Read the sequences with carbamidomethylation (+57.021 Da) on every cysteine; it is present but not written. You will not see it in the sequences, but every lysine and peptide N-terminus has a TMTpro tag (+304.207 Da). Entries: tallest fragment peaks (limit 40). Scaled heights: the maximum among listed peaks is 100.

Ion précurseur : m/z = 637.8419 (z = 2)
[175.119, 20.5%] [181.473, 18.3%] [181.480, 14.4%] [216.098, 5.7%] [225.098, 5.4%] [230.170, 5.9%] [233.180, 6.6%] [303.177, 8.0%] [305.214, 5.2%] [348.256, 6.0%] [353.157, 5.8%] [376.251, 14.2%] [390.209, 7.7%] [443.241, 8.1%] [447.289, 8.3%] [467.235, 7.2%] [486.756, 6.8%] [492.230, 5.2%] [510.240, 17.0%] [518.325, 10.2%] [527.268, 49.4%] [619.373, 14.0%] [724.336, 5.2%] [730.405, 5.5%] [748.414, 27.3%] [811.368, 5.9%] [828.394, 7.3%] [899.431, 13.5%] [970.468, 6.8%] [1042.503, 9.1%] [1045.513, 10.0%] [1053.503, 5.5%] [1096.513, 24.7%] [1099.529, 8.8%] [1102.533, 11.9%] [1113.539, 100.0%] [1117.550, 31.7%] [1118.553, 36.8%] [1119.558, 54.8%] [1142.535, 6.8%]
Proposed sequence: AAATEHSQR
ID confidence: 99%
Formula: C46[13C]7H88N16[15N]2O18; Calculated mass: 1273.6700 Da; Mass error: -0.6 ppm; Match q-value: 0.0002; Protein match: 26S proteasome non-ATPase regulatory subunit 3 (Psmd3, P14685); Position in protein: 53-61
Labelled peaks: y1 (175.12), y2 (303.18), tag ion (305.21), a1 (348.26), int(HSQ) (353.16), b1 (376.25), y3 (390.21), b6 2+ (443.24), b2 (447.29), b7 2+ (486.76), y4-NH3 (510.24), b3 (518.33), y4 (527.27), b4 (619.37), b5-H2O (730.41), b5 (748.41), y7-NH3 (811.37), y7 (828.39), y8 (899.43)

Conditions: Species listed for the study: Homo sapiens and Mus musculus. Conditions of this sample: run type: fraction series; material: hippocampus; tmt channels: wild type and Crbn knockout mice (4 each); fraction: 10. Proteins were proteolysed with trypsin. These are HCD spectra acquired on Orbitrap Eclipse.